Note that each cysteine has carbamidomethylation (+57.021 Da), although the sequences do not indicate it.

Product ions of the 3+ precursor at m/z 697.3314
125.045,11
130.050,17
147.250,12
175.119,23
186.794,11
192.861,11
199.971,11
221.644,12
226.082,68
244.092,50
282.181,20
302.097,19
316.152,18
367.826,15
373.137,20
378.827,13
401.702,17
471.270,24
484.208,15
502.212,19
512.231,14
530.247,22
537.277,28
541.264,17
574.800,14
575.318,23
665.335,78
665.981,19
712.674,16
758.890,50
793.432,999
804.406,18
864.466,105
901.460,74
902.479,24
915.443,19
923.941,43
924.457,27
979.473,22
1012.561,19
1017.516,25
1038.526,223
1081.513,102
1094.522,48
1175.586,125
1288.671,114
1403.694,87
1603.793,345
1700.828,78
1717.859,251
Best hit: [+42.0106]-SNENSLDLHHVHQSFQR [0.99]
Precursor error: -0.1 ppm
Matched intensity: 50%
Bond coverage: 14 of 16
Order taken from the database: S14-Q16
Explained peaks: 130.05: b(1) | 175.12: y(1) | 226.08: b(2)-H2O | 244.09: b(2) | 316.15: internal SLD | 373.14: b(3) | 401.70: y(6)++ | 537.28: y(4) | 665.34: y(5) | 758.89: y(12)++ | 901.46: y(7) | 915.44: y(15)-NH3++ | 923.94: y(15)++ | 1038.53: y(8) | 1175.59: y(9) | 1288.67: y(10) | 1403.69: y(11) | 1603.79: y(13) | 1700.83: y(14)-NH3 | 1717.86: y(14)

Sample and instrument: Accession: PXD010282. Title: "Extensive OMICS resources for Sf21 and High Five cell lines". Species in the dataset: Spodoptera frugiperda and Trichoplusia ni. The sample: strain: High Five; material: cells; extract: tryptic peptides, high pH reversed-phase prefractionated; method: MaxQuant Andromeda peak list, HCD FTMS. Peptides were generated by digestion with trypsin. The peak lists were processed by MaxQuant, which moves fragments of known charge to their 1+ m/z.